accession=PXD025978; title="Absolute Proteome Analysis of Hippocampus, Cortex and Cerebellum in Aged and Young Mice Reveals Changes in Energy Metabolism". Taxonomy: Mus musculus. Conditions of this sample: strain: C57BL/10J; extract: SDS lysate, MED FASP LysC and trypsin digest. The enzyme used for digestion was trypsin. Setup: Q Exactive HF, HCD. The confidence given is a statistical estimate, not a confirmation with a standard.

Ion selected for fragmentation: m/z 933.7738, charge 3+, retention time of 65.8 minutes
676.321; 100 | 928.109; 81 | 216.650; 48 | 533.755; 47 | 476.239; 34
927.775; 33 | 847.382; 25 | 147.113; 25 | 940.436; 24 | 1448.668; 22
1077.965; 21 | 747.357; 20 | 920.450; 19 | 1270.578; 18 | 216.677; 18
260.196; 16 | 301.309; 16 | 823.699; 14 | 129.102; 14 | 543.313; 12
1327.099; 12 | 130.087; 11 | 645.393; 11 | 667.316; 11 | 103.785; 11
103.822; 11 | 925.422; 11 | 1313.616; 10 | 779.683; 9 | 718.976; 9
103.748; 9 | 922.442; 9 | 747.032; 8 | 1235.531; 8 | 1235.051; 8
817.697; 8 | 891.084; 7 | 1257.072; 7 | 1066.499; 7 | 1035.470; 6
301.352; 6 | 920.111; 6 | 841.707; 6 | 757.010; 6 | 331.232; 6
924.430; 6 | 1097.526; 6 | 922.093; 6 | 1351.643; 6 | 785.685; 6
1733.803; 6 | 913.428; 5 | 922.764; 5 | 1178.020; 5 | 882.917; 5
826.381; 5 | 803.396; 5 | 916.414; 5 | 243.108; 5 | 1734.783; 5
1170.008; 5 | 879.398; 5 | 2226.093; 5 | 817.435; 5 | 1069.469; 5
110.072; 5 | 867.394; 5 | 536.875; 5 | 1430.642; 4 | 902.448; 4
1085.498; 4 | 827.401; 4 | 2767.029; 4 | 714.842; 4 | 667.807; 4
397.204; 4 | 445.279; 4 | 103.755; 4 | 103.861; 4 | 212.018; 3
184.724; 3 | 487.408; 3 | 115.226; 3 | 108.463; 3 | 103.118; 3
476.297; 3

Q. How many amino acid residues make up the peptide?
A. Length: 25 residues.

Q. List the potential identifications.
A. ESIRRGHDDLGDHYLDCGDLSNALK (prob. 0.99)

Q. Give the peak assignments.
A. y(1) 147.113; y(2) 260.196; y(3) 331.232; y(4) 445.279; y(6) 645.393; y(8) 817.435; y(9) 920.450; y(10) 1035.470; y(13) 1448.668; y(16) 1733.803; b(8)++ 476.239; b(9) 1066.499; b(9)++ 533.755; b(12) 1351.643; b(12)++ 676.321; b(14)++ 826.381; b(15)++ 882.917; b(16)++ 940.436; b(19)++ 1077.965; b(21)++ 1178.020; b(22)++ 1235.051; b(23)++ 1270.578; b(24)++ 1327.099; y(1)-H2O 129.102; y(1)-NH3 130.087; y(9)-H2O 902.448; y(17)-NH3++ 916.414; b(12)-H2O++ 667.316; b(12)-NH3++ 667.807; b(19)-NH3++ 1069.469; precursor-H2O+++ 927.775; precursor-NH3+++ 928.109; imm. H 110.072

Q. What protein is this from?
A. COP9 signalosome complex subunit 1 (Gps1, Q99LD4), residues 139 to 163.

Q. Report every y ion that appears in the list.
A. y1, y2, y3, y4, y6, y8, y9, y10, y13 and y16.